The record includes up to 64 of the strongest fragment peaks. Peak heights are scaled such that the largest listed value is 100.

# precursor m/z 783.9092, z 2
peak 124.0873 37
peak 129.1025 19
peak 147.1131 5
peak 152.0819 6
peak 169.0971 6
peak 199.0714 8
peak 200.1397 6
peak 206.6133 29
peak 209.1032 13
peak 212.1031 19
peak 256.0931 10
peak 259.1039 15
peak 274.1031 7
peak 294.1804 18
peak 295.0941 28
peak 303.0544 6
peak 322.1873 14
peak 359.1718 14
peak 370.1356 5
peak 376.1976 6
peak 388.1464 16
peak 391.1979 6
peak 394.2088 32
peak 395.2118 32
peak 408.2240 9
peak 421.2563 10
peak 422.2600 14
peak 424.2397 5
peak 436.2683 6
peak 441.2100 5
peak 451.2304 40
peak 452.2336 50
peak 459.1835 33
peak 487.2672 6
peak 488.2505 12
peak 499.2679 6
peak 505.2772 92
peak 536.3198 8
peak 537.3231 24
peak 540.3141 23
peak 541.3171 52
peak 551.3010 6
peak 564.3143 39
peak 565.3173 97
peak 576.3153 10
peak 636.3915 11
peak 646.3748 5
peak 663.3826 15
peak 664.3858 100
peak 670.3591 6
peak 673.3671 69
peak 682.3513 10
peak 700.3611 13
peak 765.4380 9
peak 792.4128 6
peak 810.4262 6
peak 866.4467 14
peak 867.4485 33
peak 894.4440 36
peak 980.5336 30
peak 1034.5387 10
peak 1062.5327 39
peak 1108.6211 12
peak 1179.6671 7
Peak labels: 147.1131 = y1+ +K, 294.1804 = y2+ +F, 408.2240 = y3+ +N, 505.2772 = y4+ +P, 576.3153 = y5+ +A, 673.3671 = y6+ +P, 810.4262 = y7+ +H, 867.4485 = y8+ +G, 980.5336 = y9+ +I, 1108.6211 = y10+ +K, 1179.6671 = y11+ +A, 274.1031 = b3+ +[+42.0106]-SSG, 388.1464 = b4+ +N, 459.1835 = b5+ +A, 700.3611 = b7+ +KI, 894.4440 = b9+ +GH, 1062.5327 = b11+ +PA, 129.1025 = y1-H2O+, 391.1979 = y3-NH3+, 487.2672 = y4-H2O+, 488.2505 = y4-NH3+, 199.0714 = b2-H2O+, 256.0931 = b3-H2O+, 370.1356 = b4-H2O+, 682.3513 = b7-H2O+, 866.4467 = a9+, 1034.5387 = a11+, 259.1039 = int(SGN), 359.1718 = int(PNF), 436.2683 = int(KIGH)
Ranked matches:
  [+42.0106]-SSGNAKIGHPAPNFK | 99%
Chemical formula: C69H107N21O21; Calculated mass: 1565.7950 Da; Precursor error: +5.6 ppm; Bonds covered: 12 of 14; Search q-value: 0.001; Source protein: Peroxiredoxin-1 (PRDX1, Q06830); Measured neutral mass: 1565.804 Da

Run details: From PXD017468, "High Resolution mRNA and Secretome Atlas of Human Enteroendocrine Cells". In terms of species, the sample is from Homo sapiens. Experimental condition: material: organoid conditioned medium; treatment: forskolin; dose: 10 µM; time: 24 h secretion after 5 days differentiation; extract: 10 kDa filtrate, endogenous peptides. The protease here was trypsin. These are HCD spectra acquired on Q Exactive HF.